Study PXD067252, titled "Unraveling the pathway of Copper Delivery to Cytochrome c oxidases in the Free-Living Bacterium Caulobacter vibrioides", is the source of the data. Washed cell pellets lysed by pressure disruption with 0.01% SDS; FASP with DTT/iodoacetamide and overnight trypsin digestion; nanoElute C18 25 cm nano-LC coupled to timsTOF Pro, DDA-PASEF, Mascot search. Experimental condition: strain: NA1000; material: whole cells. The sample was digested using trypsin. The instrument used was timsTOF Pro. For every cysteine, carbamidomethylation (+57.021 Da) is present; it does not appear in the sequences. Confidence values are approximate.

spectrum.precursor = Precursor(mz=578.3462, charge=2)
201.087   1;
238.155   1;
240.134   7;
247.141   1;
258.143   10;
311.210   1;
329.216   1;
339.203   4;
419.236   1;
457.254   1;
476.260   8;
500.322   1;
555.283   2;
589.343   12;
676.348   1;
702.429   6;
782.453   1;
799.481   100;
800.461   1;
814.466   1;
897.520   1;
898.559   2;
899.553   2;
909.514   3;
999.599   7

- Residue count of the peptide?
  Peptide length = 11 residues.

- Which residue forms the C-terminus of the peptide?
  Arginine [R].

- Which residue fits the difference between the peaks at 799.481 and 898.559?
  Difference 99.078, in line with valine (V) (residue mass 99.068).

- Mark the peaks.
  240.13 (b3-H2O); 258.14 (b3); 339.20 (b4-H2O); 419.24 (y3); 476.26 (y4); 589.34 (y5); 702.43 (y6); 782.45 (y7-NH3); 799.48 (y7); 898.56 (y8); 999.60 (y9)

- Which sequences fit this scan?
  {"GVTVPIIGFPR": "99%"}

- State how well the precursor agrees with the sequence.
  Compared with the calculated m/z (578.3479), the error amounts to -2.9 ppm.

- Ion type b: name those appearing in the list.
  b3.

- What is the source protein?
  Uroporphyrinogen decarboxylase (hemE, B8GW41), residues 240 to 250.

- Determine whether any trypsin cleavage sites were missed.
  None were missed.